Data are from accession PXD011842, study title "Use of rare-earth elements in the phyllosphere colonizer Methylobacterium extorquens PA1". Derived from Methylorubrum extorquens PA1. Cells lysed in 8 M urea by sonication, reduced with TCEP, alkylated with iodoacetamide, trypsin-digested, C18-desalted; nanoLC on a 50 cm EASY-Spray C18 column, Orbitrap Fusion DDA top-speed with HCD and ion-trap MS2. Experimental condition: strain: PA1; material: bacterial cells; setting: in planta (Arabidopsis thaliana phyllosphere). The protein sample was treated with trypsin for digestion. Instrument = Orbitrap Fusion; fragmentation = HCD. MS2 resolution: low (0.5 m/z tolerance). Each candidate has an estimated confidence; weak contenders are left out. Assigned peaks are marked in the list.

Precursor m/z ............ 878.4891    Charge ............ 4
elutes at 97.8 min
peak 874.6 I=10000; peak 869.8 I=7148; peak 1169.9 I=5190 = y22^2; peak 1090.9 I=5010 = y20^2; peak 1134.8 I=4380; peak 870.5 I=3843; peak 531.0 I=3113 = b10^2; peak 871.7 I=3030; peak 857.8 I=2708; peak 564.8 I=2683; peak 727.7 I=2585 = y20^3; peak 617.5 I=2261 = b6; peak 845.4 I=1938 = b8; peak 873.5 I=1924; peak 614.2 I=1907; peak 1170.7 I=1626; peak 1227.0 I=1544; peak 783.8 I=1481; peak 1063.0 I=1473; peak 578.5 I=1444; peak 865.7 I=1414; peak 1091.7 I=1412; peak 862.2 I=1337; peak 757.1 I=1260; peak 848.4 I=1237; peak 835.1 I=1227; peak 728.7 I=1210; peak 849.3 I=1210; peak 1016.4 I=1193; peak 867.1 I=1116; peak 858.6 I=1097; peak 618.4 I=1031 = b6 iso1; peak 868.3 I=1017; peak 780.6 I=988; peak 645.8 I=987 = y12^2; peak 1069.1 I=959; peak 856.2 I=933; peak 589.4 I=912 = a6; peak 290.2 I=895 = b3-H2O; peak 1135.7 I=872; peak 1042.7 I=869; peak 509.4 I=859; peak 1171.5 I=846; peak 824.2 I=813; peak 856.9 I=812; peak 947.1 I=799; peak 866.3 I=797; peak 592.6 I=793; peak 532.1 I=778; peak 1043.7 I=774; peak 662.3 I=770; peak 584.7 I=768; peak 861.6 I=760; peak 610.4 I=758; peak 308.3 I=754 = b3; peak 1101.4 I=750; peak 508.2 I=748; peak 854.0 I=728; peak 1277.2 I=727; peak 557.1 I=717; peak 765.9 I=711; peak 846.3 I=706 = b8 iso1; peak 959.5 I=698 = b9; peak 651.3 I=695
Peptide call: HGLPLVIDNTLASPALIRPIEYGADIIVHSTSK
Estimated confidence: 0.90
Runners-up: none close
Precursor mass error: +0.8 ppm
Share of listed intensity explained: 25%